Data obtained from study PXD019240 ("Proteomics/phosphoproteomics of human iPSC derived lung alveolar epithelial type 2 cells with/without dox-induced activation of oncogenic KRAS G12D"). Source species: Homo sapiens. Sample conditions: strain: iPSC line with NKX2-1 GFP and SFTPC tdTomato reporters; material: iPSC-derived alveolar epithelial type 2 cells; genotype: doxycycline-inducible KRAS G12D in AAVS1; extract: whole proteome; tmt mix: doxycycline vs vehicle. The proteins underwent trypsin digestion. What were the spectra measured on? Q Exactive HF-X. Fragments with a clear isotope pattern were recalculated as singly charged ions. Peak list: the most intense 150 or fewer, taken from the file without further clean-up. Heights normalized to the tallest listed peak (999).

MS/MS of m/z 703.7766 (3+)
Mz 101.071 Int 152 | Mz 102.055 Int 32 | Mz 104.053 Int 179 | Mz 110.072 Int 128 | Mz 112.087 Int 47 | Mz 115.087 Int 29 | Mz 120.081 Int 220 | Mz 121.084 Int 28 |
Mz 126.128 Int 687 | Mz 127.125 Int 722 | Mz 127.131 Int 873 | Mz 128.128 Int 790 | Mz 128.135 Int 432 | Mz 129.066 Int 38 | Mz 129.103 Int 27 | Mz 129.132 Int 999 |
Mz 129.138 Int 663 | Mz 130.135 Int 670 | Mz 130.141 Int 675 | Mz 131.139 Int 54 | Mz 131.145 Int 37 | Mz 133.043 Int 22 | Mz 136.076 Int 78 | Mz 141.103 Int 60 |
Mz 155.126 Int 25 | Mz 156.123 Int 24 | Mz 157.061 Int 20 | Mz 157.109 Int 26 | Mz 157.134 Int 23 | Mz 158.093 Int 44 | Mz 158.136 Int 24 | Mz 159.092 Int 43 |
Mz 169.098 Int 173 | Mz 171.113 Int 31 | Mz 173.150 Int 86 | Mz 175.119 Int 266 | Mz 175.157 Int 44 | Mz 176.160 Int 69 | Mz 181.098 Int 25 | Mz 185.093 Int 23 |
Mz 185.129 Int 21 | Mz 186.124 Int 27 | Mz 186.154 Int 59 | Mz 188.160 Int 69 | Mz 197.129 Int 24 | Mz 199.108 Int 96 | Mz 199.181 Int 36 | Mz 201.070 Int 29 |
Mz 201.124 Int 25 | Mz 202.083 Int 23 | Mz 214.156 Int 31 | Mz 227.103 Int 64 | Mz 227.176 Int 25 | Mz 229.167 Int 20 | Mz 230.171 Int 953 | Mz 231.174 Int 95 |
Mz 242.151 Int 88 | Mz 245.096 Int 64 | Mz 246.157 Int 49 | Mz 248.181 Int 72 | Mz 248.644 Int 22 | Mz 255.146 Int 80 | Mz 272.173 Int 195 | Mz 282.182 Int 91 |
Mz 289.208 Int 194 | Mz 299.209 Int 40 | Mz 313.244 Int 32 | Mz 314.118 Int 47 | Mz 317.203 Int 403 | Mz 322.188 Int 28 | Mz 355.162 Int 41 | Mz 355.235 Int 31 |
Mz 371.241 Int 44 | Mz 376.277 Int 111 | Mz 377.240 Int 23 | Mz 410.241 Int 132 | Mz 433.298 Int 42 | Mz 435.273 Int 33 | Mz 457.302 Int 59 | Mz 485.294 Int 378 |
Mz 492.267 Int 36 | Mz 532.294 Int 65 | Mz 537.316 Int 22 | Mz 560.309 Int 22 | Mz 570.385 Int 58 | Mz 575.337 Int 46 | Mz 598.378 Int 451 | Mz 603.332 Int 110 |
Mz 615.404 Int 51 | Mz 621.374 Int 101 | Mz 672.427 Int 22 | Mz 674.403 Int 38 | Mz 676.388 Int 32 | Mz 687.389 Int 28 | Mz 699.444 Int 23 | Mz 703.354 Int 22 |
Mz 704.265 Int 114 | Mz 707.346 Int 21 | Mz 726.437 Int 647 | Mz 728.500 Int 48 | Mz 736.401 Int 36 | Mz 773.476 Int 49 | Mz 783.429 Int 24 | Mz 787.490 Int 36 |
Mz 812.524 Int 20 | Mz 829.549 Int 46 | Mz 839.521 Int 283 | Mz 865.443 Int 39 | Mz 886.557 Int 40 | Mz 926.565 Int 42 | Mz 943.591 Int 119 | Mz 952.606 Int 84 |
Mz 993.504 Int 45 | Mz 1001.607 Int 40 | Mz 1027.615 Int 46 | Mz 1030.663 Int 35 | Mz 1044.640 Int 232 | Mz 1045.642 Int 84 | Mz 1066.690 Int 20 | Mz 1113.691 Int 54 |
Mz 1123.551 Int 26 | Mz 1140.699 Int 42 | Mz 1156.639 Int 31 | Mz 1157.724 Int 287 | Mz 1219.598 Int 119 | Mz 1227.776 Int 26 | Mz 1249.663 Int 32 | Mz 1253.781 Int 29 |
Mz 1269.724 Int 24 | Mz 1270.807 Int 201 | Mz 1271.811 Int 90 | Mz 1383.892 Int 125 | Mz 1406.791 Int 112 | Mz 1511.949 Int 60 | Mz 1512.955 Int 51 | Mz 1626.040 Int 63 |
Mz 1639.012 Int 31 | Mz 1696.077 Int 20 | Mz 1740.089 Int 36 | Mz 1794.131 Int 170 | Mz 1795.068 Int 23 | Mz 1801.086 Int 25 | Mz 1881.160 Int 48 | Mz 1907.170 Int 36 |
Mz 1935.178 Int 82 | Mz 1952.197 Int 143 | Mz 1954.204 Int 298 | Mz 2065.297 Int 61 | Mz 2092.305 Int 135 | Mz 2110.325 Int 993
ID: [+229.1629]-SPALQILLTNTK[+229.1629]VPR (0.99)
Elemental formula: C90[13C]8H171N23[15N]2O25
Mass error: -0.3 ppm
Share of listed intensity explained: 67%
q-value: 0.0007
Taxon: Homo sapiens
Observed mass: 2108.308 Da
Fragment matches: 101.071 (imm(Q)), 112.087 (imm(R-NH3)), 126.128 (reporter ion), 127.125 (reporter ion), 127.131 (reporter ion), 128.128 (reporter ion), 128.135 (reporter ion), 129.132 (reporter ion), 129.138 (reporter ion), 130.135 (reporter ion), 130.141 (reporter ion), 131.139 (reporter ion), 131.145 (reporter ion), 157.109 (y1-H2O), 158.093 (y1-NH3), 175.119 (y1), 186.124 (y3++), 230.171 (intact tag), 231.174 (intact tag M+1), 255.146 (y2-NH3), 272.173 (y2), 282.182 (int PAL), 289.208 (a1), 317.203 (b1), 355.235 (int LQI), 371.241 (y3), 410.241 (int PALQ), 457.302 (a3), 485.294 (b3), 570.385 (a4), 598.378 (b4), 672.427 (int NTK[+229.1629]V), 674.403 (int TNTK[+229.1629]), 726.437 (b5), 728.500 (y4), 812.524 (y5-NH3), 829.549 (y5), 839.521 (b6), 926.565 (y6-NH3), 943.591 (y6), 952.606 (b7), 1027.615 (y7-NH3), 1044.640 (y7), 1045.642 (y7 M+1), 1140.699 (y8-NH3), 1157.724 (y8), 1253.781 (y9-NH3), 1270.807 (y9), 1271.811 (y9 M+1), 1383.892 (y10), 1511.949 (y11), 1512.955 (y11 M+1), 1696.077 (y13)